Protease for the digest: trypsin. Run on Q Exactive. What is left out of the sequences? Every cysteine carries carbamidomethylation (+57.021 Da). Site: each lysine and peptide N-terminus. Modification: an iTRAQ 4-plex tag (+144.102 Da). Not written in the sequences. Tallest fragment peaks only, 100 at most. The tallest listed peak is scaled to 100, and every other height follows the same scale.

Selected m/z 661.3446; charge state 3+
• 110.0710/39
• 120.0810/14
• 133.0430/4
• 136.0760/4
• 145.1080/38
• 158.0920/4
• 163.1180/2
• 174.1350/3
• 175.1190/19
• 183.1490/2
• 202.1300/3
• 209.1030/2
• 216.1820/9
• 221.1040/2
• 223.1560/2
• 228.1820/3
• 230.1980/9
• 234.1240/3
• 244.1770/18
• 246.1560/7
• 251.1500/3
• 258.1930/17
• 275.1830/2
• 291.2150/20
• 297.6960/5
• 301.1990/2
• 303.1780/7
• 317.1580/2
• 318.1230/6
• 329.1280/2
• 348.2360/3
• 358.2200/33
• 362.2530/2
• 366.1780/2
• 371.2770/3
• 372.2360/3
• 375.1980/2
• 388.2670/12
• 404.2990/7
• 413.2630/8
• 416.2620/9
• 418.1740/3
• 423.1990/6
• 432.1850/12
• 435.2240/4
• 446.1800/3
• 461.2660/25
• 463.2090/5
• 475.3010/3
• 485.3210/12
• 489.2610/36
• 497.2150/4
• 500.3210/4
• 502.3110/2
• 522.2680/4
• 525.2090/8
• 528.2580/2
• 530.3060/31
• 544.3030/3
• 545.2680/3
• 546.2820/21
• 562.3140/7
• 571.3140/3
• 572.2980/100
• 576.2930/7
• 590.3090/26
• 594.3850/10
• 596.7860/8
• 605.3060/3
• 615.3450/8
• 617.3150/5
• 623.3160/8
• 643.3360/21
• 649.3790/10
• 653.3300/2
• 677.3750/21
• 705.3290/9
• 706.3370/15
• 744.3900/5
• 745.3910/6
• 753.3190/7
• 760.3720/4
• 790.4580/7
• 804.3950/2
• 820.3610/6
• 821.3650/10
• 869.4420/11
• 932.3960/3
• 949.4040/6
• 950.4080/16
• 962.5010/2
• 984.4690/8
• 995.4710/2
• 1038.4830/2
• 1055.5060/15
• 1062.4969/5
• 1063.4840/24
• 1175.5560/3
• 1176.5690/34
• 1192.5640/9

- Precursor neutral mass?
  M = (m/z − 1.00728) × 3 = 1981.012 Da.

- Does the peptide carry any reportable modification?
  The answer is no.

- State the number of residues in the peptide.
  The peptide has 14 residues.

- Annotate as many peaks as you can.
  - y1, 175.1190
- y3, 594.3850
- y3^2+, 297.6960
- y5, 869.4420
- y5^2+, 435.2240
- y6, 984.4690
- y7, 1055.5060
- y7^2+, 528.2580
- y8, 1192.5640
- y8^2+, 596.7860
- y9^2+, 653.3300
- b1, 202.1300
- b2, 303.1780
- b3, 416.2620
- b4, 530.3060
- b5, 677.3750
- b6, 790.4580
- y1-NH3, 158.0920
- y7-NH3, 1038.4830
- a1, 174.1350
- a2, 275.1830
- a3, 388.2670
- a4, 502.3110
- a5, 649.3790
- imm H, 110.0710
- imm F, 120.0810
- imm C(cam), 133.0430
- intact tag, 145.1080

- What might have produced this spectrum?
  GTINFLHADCDKFR - very strong, 99%

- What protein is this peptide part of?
  Endoplasmic reticulum resident protein 44 (Erp44, Q9D1Q6), residues 292 to 305.

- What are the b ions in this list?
  b1, b2, b3, b4, b5 and b6.

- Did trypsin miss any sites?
  1, C-terminal to K12.

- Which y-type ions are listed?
  y1, y3, y5, y6, y7, y8 and y9.